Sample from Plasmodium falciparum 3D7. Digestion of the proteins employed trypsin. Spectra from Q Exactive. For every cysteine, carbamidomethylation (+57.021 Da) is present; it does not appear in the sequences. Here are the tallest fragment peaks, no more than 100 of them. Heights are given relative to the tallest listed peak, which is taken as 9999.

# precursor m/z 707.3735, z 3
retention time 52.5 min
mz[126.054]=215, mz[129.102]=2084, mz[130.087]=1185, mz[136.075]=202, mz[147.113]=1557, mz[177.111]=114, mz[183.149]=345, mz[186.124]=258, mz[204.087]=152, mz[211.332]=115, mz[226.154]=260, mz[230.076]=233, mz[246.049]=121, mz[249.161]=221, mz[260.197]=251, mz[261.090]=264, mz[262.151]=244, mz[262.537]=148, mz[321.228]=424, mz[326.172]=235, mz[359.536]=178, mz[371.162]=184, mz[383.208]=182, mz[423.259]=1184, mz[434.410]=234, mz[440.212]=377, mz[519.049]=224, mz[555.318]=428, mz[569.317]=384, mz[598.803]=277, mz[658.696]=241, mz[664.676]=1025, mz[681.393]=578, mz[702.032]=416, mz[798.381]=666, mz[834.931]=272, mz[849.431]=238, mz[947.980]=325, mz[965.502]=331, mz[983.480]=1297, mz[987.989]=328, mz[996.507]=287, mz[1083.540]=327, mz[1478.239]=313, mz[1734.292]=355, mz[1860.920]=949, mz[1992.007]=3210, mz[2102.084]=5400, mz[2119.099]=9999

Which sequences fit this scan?
1. KPLDNIKDNVGKMEDYIK (99%)

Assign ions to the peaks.
y1 147.113
y2 260.197
y3 423.259
y8 983.480
y10 2+ 598.803
y16 2+ 947.980
y17 1992.007
y17 2+ 996.507
y17 3+ 664.676
b2 226.154
b6 681.393
b10 2+ 569.317
b15 2+ 849.431
b16 1860.920
y1-H2O 129.102
y1-NH3 130.087
y17-NH3 2+ 987.989
b3-H2O 321.228
internal PLD 326.172
internal PLDN 440.212
immonium Y 136.075